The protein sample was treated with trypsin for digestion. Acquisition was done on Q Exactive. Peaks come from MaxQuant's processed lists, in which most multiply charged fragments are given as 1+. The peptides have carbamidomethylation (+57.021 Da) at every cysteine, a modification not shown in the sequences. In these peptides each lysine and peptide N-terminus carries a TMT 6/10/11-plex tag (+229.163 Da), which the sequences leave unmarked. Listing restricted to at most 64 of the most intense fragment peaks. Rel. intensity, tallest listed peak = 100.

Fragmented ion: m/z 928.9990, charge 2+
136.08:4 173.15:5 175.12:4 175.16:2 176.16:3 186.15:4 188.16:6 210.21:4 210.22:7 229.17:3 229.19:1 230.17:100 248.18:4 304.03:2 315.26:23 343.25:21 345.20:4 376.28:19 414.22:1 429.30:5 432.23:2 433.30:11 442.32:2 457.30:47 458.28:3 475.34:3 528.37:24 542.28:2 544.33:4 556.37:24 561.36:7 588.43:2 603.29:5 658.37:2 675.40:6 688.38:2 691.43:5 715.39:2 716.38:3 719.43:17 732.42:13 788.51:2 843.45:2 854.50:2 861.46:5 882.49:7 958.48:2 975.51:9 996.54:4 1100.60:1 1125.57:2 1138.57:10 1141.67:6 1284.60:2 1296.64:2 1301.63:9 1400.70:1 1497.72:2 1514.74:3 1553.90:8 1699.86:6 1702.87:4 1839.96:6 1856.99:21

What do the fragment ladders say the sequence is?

Precursor m/z 928.9990 at 2+ works out to 1855.983 Da neutral mass.

Take water plus a proton (19.018) as the start and read the y series from the C-terminus:
y1 376.28: +357.26 = K(+229.16)
y2 433.30: +57.02 = G
y3 561.36: +128.06 = Q
y4 675.40: +114.04 = N
y5 732.42: +57.02 = G
y6 861.46: +129.04 = E
y7 975.51: +114.05 = N
y8 1138.57: +163.06 = Y
y9 1301.63: +163.06 = Y
y10 1400.70: +99.07 = V
y11 1514.74: +114.04 = N
Remaining mass between the last y ion and MH+: 342.25 = L/I with the terminal +229.16

Stepping through the b ions from the N-terminus, beginning from a proton (1.007):
b1 343.25: +342.24 = L/I with the terminal +229.16
b2 457.30: +114.05 = N
b3 556.37: +99.07 = V
b4 719.43: +163.06 = Y
b5 882.49: +163.06 = Y
b6 996.54: +114.05 = N
b7 1125.57: +129.03 = E
b9 1296.64: +171.07 = a gap that fits G + N (order open)
Going from the last b ion to the whole peptide (MH+ minus water): 542.34 = a gap that this step does not resolve

The peptide INVYYNEGNQGK is the match, with a theoretical mass of 1855.983 Da. Telling L from I takes more than these masses.

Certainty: very high
Marked peaks:
mz,ion
230.17,intact tag
457.30,b2
528.37,a3
556.37,b3
315.26,a1
1856.99,prec
343.25,b1
376.28,y1
719.43,b4
732.42,y5
433.30,y2
1138.57,y8
1301.63,y9
975.51,y7
882.49,b5
561.36,y3
675.40,y4
691.43,a4
861.46,y6
429.30,a2
996.54,b6
136.08,immonium Y
544.33,y3-NH3
1514.74,y11
1497.72,y11-NH3
854.50,a5
715.39,y5-NH3
1125.57,b7
958.48,y7-NH3
1284.60,y9-NH3
843.45,y6-H2O
1296.64,b9
658.37,y4-NH3
1400.70,y10